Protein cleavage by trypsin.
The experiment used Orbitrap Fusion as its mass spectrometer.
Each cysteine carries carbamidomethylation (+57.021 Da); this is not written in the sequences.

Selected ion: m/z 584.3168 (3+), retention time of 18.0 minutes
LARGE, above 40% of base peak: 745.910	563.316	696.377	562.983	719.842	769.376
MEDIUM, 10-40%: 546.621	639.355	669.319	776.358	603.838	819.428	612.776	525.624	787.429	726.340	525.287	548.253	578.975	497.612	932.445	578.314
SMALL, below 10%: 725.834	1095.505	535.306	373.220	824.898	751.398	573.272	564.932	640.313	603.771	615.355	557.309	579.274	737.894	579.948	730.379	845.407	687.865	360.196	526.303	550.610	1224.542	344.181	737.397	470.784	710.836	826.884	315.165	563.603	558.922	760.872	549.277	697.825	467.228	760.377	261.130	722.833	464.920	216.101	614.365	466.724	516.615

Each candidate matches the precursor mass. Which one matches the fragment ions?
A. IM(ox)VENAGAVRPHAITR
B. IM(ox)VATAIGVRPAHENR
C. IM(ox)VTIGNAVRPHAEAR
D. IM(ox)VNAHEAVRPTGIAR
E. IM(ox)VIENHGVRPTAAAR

IM(ox)VNAHEAVRPTGIAR (D). Looking at matched b and y ions, we get 5 for A, 6 for B, 5 for C, 10 for D and 5 for E.

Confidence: 99%
Identified fragments:
- y14^2, 745.910
- p-64^3+i, 563.316
- y13^2, 696.377
- p-64^3, 562.983
- y15^3, 546.621
- y12^2, 639.355
- y11^2, 603.838
- y15^2, 819.428
- y15-64^2, 787.429
- y14^3, 497.612
- p-18^3, 578.314
- y10^2, 535.306
- y14-17^2+i, 737.894
- y13-17^2, 687.865
- b3, 360.196
- y10-18^2, 526.303
- y14-17^2, 737.397
- y9^2, 470.784
- b2, 261.130
- y6, 614.365
Further peaks fit a co-eluting peptide: SQVTLEYSDDNKPTR [z=3] - b3 315.165, y3 373.220, y5 615.355, y6 730.379, y7 845.407, y8 932.445, y9 1095.505, y10 1224.542